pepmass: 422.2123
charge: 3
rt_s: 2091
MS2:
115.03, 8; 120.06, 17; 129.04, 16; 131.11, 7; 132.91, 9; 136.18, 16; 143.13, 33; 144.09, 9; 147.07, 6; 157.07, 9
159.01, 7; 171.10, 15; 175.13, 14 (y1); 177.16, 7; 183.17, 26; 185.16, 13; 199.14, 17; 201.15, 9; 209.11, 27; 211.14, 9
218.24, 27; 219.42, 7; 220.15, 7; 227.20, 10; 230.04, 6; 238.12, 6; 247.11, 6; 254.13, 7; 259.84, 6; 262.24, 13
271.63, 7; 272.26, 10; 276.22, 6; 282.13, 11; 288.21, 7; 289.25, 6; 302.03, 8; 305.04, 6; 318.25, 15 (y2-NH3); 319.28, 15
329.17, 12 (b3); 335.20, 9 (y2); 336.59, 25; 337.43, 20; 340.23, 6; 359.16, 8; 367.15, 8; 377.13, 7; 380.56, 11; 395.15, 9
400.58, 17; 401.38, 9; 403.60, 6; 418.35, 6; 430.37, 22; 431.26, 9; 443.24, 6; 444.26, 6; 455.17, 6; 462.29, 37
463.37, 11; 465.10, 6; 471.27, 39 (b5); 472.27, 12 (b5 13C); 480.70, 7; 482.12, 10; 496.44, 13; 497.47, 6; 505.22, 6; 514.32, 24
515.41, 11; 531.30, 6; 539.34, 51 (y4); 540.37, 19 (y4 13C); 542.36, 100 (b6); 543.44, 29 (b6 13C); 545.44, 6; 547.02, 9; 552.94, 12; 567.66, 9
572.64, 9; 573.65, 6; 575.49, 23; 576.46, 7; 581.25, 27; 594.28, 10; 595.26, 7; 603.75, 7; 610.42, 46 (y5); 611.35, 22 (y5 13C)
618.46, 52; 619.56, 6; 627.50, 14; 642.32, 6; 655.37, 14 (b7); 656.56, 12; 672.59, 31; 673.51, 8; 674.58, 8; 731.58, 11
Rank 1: RGDAAAIAGFC[Carbamidomethyl]R
Est. probability: 0.99
Modified residues: carbamidomethylation on C11; Calculated monoisotopic mass: 1263.6142 Da; Precursor error: +0.7 ppm; Intensity explained: 27%; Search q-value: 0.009; Order not shown by the fragments: R1-D3, G9-F10

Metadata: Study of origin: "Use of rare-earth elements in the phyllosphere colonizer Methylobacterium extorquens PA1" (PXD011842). Species of origin: Methylorubrum extorquens PA1. Sample conditions: strain: PA1; material: bacterial cells. The protease here was trypsin. Instrument: Orbitrap Fusion, HCD. Low-resolution MS/MS; allow 0.5 m/z on fragment masses.